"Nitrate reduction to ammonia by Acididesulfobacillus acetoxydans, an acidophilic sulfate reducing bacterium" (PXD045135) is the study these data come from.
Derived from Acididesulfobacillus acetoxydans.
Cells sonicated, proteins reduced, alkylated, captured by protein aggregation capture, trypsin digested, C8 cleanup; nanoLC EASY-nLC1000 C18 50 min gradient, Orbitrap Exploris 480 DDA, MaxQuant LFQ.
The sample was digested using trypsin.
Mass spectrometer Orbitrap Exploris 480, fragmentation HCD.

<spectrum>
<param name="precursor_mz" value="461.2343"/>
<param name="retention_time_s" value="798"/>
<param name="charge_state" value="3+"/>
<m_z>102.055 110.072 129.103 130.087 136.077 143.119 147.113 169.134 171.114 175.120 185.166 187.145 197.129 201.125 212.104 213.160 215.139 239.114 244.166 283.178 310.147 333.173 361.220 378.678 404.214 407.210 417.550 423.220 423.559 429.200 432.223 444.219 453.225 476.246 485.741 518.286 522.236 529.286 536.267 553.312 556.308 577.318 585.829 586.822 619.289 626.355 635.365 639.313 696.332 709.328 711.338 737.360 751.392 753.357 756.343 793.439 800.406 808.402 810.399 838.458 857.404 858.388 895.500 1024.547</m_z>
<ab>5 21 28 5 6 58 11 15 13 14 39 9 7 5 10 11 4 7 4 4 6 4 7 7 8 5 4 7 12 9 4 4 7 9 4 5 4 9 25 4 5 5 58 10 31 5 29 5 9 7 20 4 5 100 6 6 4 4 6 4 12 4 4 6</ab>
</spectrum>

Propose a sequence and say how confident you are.
GGPVTITHPDMTR
Match confidence: 0.90
Competing matches: none found

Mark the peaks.
619.289: y5 | 536.267: y9++ | 110.072: imm H | 175.120: y1 | 857.404: y7 | 212.104: b3 | 429.200: y7++ | 423.220: y11+++ | 378.678: y6++ | 310.147: y5++ | 756.343: y6 | 626.355: b7 | 407.210: y3 | 485.741: y8++ | 522.236: y4
Another precursor seems to contribute: GIGGYDVSR (2+, m/z 462.23): 171.114: b2 | 361.220: y3 | 476.246: y4 | 639.313: y5 | 696.332: y6 | 753.357: y7